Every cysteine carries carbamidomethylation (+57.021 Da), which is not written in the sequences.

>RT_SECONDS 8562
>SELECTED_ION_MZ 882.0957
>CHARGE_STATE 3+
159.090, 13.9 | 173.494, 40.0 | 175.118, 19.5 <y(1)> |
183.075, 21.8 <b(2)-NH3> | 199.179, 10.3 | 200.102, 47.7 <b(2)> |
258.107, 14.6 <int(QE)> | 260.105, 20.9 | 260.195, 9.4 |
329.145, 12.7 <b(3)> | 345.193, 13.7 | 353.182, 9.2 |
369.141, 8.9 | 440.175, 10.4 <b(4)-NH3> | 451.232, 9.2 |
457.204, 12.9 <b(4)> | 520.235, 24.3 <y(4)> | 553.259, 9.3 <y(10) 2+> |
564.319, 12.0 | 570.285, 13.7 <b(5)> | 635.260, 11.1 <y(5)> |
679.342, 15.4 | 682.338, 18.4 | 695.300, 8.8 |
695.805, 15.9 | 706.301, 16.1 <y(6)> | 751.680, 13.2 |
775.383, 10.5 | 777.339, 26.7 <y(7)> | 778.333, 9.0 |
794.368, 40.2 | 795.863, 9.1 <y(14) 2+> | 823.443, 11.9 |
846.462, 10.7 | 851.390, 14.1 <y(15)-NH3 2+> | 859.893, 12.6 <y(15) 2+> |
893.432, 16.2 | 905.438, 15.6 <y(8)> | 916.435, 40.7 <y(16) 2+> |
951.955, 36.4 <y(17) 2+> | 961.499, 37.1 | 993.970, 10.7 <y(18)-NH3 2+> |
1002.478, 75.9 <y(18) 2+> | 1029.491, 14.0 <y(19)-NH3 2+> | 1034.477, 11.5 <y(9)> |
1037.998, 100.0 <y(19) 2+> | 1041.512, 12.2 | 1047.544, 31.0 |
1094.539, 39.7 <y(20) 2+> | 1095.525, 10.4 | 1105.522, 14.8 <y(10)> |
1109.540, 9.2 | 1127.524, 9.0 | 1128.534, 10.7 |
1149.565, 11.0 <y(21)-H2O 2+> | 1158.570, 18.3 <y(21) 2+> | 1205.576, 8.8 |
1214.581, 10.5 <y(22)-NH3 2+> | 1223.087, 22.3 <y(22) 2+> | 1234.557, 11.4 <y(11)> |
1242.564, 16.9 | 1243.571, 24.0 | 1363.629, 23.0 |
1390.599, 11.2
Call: AQEQLATALQNLEEAEKAADESER (very high)
Modifications: none
Elemental formula: C108H178N32O45
Matched intensity: 58%
Protein match: Tropomyosin alpha-4 chain (Tpm4, Q6IRU2)
Protein positions: 66-89
Observed mass: 2643.265 Da

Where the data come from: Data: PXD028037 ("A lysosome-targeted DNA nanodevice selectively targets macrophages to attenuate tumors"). Sample organism: Mus musculus. The proteins had been digested by trypsin. Run on Orbitrap Fusion Lumos, fragmented with HCD.